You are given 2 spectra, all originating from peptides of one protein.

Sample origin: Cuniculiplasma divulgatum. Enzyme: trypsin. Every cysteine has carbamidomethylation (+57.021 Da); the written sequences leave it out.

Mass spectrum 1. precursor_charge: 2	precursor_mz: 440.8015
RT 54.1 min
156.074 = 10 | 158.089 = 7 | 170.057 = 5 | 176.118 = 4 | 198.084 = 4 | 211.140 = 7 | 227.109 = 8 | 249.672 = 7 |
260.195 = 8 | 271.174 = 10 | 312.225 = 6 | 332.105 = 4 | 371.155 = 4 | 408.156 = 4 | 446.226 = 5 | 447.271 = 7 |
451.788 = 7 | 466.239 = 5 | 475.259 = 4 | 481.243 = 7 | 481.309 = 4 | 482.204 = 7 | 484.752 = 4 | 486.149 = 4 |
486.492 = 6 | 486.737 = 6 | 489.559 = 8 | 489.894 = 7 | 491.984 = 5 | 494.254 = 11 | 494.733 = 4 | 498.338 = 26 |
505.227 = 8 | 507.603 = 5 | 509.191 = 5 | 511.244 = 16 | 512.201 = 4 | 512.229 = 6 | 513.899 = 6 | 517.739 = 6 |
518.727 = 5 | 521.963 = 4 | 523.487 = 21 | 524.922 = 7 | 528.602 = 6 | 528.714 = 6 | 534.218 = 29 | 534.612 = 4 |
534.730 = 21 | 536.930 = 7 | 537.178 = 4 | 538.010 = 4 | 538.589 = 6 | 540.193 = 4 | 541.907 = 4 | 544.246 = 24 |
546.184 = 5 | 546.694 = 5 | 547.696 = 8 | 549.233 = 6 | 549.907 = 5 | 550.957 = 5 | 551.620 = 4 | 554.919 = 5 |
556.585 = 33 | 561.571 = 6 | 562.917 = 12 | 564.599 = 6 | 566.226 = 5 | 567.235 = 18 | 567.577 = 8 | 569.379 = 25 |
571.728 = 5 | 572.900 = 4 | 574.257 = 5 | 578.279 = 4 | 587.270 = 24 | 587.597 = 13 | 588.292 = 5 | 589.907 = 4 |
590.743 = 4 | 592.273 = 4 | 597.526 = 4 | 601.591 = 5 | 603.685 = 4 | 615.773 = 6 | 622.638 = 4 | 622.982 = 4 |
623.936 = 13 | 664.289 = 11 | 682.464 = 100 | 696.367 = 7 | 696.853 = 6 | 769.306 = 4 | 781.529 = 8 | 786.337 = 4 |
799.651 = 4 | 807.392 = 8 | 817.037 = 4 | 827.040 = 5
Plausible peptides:
1. VVLAPIIR (confident)
Peak identities:
  682.464 y6
  498.338 y4
  569.379 y5
  271.174 y2-NH3
  781.529 y7
  249.672 y4 2+
  312.225 b3
  481.309 y4-NH3

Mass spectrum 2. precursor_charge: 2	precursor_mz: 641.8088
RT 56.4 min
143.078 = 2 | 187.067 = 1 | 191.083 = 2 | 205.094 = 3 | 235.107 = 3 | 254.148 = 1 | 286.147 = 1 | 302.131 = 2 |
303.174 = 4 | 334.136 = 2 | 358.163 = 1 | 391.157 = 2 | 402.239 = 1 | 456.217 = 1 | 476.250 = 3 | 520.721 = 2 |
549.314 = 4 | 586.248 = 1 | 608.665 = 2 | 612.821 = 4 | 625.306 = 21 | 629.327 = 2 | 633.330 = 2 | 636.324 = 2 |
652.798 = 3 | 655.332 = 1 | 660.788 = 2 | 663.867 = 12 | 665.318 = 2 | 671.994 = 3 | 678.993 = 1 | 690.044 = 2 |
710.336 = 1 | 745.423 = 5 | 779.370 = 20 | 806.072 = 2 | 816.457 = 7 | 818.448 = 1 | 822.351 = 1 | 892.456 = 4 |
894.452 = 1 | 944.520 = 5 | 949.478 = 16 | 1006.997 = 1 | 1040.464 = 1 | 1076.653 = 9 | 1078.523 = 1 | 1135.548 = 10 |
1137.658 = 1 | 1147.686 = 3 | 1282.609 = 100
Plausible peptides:
1. FGEGIDDFVQR (confident)
Peak identities:
  1282.609 p
  779.370 y6
  949.478 y8
  1135.548 y10
  303.174 y2
  549.314 y4
  892.456 y7
  205.094 b2
  334.136 b3
  391.157 b4
  402.239 y3
  286.147 y2-NH3
  1078.523 y9

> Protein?
CDC48 family ATPase of the AAA+ class (CPM_1373, A0A1N5VHI1).

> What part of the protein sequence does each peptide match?
VVLAPIIR (100-107), FGEGIDDFVQR (114-124).

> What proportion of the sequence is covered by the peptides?
19 of 747 residues (3%).